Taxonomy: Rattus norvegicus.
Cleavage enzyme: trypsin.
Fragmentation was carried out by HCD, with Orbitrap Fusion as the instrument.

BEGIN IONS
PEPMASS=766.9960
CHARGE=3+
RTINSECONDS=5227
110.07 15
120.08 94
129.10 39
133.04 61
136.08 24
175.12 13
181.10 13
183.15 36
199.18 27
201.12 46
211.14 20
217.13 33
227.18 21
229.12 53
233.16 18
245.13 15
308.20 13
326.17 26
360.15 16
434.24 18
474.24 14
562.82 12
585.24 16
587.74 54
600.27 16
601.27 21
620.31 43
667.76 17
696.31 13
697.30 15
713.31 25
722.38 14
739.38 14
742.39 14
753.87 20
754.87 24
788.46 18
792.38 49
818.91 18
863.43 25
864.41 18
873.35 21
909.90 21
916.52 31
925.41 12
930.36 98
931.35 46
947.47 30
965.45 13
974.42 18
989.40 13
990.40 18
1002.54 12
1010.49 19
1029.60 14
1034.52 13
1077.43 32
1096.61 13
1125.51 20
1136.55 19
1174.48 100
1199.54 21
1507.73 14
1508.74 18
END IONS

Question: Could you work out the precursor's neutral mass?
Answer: Mass (neutral) 2297.966 Da, computed as (m/z − 1.00728) × 3.

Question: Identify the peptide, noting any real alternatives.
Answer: FPFDLFPTC(cam)PFGC(cam)QC(cam)YSR (very high, 99%)

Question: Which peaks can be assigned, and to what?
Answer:
120.08	Imm-F
133.04	Imm-C(cam)
136.08	Imm-Y
175.12	y1+
217.13	a2+
245.13	b2+
585.24	y4+
587.74	y9++
620.31	b5+
667.76	y10++
713.31	y5+
873.35	y6+
930.36	y7+
947.47	b8-H2O+
1077.43	y8+
1125.51	b9+
1174.48	y9+

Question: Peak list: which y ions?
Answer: y1, y4, y5, y6, y7, y8, y9 and y10.

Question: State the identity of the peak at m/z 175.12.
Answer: m/z 175.12 is identified as y1+, representing the last residue (R), charge 1+.

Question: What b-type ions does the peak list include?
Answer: b2, b5 and b9.

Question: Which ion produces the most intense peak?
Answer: m/z 1174.48 is due to y9+, that is, the last 9 residues (PFGCQCYSR), charge 1+.